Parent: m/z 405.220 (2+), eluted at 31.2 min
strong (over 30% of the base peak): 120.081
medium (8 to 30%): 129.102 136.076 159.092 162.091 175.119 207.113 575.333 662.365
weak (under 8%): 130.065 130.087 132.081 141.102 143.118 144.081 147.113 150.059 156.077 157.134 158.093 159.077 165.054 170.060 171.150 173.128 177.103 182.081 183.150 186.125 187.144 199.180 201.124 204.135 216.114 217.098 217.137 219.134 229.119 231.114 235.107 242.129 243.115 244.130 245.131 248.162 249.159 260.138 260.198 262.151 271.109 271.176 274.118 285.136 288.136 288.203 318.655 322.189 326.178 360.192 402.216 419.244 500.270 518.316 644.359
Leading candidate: FSGVMLR (prob. 99%)
Mods: none; Molecular formula: C36H60N10O9S; Monoisotopic mass: 808.4265 Da; Intensity explained: 58%; Bonds covered: 6 of 6; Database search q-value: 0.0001; Neutral mass: 808.425 Da; Specificity: one end was not made by the enzyme
Peak annotations:
mz,ion
120.08,immonium F
662.37,y6+
575.33,y5+
175.12,y1+
207.11,a2+
419.24,y3+
271.18,y2-NH3+
158.09,y1-NH3+
288.14,int. GVM
235.11,b2+
288.20,y2+
217.14,int. ML-CO
274.12,b3-H2O+
217.10,b2-H2O+
402.22,y3-NH3+
518.32,y4+
245.13,int. ML
244.13,int. SGV
644.36,y6-H2O+
231.11,int. VM

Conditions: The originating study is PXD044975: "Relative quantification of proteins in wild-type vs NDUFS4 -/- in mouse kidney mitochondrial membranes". Sample from Mus musculus. The study examines how loss of complex I subunit NDUFS4, in a mouse model of Leigh syndrome, affects complex I structure, assembly and function. This dataset gives label-free relative quantification of proteins in kidney mitochondrial membranes from wild-type and ndufs4 knockout littermates, with repeated injections of one sample per genotype. Conditions of this sample: material: kidney mitochondrial membranes; genotype: Ndufs4 knockout (-/-); health: Leigh syndrome model; time: age 4-5 weeks. The protease used was trypsin. The instrument was Q Exactive HF, and the fragmentation method was HCD.